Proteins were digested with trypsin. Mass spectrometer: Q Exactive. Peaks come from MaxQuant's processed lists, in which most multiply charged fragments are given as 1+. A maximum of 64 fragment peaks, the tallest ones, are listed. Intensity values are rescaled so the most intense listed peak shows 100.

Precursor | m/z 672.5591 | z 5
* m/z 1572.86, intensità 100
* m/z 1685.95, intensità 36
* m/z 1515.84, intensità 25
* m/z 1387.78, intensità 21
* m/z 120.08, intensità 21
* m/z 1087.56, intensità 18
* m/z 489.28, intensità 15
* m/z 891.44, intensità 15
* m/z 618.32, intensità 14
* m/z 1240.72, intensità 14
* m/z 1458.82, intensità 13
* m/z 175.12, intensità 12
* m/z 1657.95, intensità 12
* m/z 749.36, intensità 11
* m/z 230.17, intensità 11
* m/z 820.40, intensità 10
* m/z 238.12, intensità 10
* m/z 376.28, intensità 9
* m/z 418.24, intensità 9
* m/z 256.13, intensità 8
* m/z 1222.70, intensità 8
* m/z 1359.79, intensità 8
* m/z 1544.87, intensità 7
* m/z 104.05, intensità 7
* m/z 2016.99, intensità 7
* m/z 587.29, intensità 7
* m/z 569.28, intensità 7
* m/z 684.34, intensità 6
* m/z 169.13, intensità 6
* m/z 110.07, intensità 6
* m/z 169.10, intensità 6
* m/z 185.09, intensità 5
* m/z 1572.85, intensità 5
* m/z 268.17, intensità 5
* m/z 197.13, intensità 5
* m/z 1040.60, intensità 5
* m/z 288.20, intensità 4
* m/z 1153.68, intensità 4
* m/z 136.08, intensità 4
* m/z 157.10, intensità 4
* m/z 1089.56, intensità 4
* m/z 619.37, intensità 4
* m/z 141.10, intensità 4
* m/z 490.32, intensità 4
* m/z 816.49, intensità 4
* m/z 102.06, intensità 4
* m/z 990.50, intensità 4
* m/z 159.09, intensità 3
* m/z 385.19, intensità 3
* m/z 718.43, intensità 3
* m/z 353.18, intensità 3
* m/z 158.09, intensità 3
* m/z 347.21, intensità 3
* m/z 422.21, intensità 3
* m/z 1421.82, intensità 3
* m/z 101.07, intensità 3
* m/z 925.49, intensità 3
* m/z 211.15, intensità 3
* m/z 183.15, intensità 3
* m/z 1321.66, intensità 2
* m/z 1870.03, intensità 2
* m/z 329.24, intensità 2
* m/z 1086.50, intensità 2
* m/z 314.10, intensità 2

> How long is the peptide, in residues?
It contains 31 residues.

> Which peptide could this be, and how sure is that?
- (+229.16)-VTERPEVISFAGGLPSPASFPVAAMEAATAR - 99%

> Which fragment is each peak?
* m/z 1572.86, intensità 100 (n/a)
* m/z 1685.95, intensità 36 (b14)
* m/z 1515.84, intensità 25 (b12)
* m/z 1387.78, intensità 21 (b10)
* m/z 120.08, intensità 21 (imm(F))
* m/z 1087.56, intensità 18 (y11)
* m/z 489.28, intensità 15 (y5)
* m/z 891.44, intensità 15 (y9)
* m/z 618.32, intensità 14 (y6)
* m/z 1240.72, intensità 14 (b9)
* m/z 1458.82, intensità 13 (b11)
* m/z 175.12, intensità 12 (y1)
* m/z 1657.95, intensità 12 (a14)
* m/z 749.36, intensità 11 (y7)
* m/z 230.17, intensità 11 (cleaved tag)
* m/z 820.40, intensità 10 (y8)
* m/z 238.12, intensità 10 (int SPA-H2O)
* m/z 376.28, intensità 9 (n/a)
* m/z 418.24, intensità 9 (y4)
* m/z 256.13, intensità 8 (int SPA)
* m/z 1222.70, intensità 8 (b9-H2O)
* m/z 1359.79, intensità 8 (a10)
* m/z 1544.87, intensità 7 (a13)
* m/z 104.05, intensità 7 (imm(M))
* m/z 2016.99, intensità 7 (n/a)
* m/z 587.29, intensità 7 (int PSPASF)
* m/z 569.28, intensità 7 (n/a)
* m/z 684.34, intensità 6 (n/a)
* m/z 169.13, intensità 6 (int PV-CO)
* m/z 110.07, intensità 6 (n/a)
* m/z 169.10, intensità 6 (int PA)
* m/z 185.09, intensità 5 (int PS)
* m/z 1572.85, intensità 5 (b13)
* m/z 268.17, intensità 5 (int GLP)
* m/z 197.13, intensità 5 (int PV)
* m/z 1040.60, intensità 5 (b7)
* m/z 288.20, intensità 4 (n/a)
* m/z 1153.68, intensità 4 (b8)
* m/z 136.08, intensità 4 (n/a)
* m/z 157.10, intensità 4 (int PS-CO)
* m/z 1089.56, intensità 4 (n/a)
* m/z 619.37, intensità 4 (n/a)
* m/z 141.10, intensità 4 (int PA-CO)
* m/z 490.32, intensità 4 (n/a)
* m/z 816.49, intensità 4 (n/a)
* m/z 102.06, intensità 4 (imm(E))
* m/z 990.50, intensità 4 (y10)
* m/z 159.09, intensità 3 (n/a)
* m/z 385.19, intensità 3 (n/a)
* m/z 718.43, intensità 3 (n/a)
* m/z 353.18, intensità 3 (int PSPA)
* m/z 158.09, intensità 3 (y1-NH3)
* m/z 347.21, intensità 3 (y3)
* m/z 422.21, intensità 3 (n/a)
* m/z 1421.82, intensità 3 (n/a)
* m/z 101.07, intensità 3 (n/a)
* m/z 925.49, intensità 3 (n/a)
* m/z 211.15, intensità 3 (int LP)
* m/z 183.15, intensità 3 (int LP-CO)
* m/z 1321.66, intensità 2 (y13)
* m/z 1870.03, intensità 2 (b16)
* m/z 329.24, intensità 2 (b1)
* m/z 1086.50, intensità 2 (n/a)
* m/z 314.10, intensità 2 (n/a)

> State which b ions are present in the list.
b1, b7, b8, b9, b10, b11, b12, b13, b14 and b16.

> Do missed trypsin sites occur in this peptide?
There are none.

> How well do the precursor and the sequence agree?
Theory gives m/z 672.5592; the error is then -0.1 ppm.

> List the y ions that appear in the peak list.
y1, y3, y4, y5, y6, y7, y8, y9, y10, y11 and y13.